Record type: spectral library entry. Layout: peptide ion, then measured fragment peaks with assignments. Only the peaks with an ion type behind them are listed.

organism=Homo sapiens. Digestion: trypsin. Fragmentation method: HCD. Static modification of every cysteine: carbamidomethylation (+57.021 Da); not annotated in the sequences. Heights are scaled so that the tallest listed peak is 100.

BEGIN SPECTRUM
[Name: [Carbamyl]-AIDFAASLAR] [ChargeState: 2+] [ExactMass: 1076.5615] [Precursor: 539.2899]
mz = 115.051, abundance = 31, ion = b1;
mz = 120.081, abundance = 60, ion = Imm-F;
mz = 157.134, abundance = 24, ion = internal LA-CO;
mz = 158.092, abundance = 5, ion = y1-NH3;
mz = 175.119, abundance = 29, ion = y1;
mz = 183.113, abundance = 5, ion = internal SL-H2O;
mz = 185.129, abundance = 14, ion = internal LA;
mz = 200.139, abundance = 10, ion = a2;
mz = 201.124, abundance = 9, ion = internal SL;
mz = 219.113, abundance = 6, ion = internal FA;
mz = 228.135, abundance = 26, ion = b2;
mz = 229.118, abundance = 17, ion = internal ID;
mz = 235.107, abundance = 7, ion = internal DF-CO;
mz = 246.156, abundance = 10, ion = y2;
mz = 263.102, abundance = 6, ion = internal DF;
mz = 334.140, abundance = 6, ion = internal DFA;
mz = 343.161, abundance = 41, ion = b3;
mz = 359.241, abundance = 7, ion = y3;
mz = 376.185, abundance = 4, ion = internal IDF;
mz = 446.272, abundance = 27, ion = y4;
mz = 462.234, abundance = 4, ion = a4;
mz = 490.228, abundance = 11, ion = b4;
mz = 517.310, abundance = 58, ion = y5;
mz = 561.265, abundance = 5, ion = b5;
mz = 588.347, abundance = 77, ion = y6;
mz = 632.305, abundance = 4, ion = b6;
mz = 735.415, abundance = 65, ion = y7;
mz = 850.442, abundance = 100, ion = y8;
mz = 963.528, abundance = 14, ion = y9
END SPECTRUM
Posterior probability: 0.99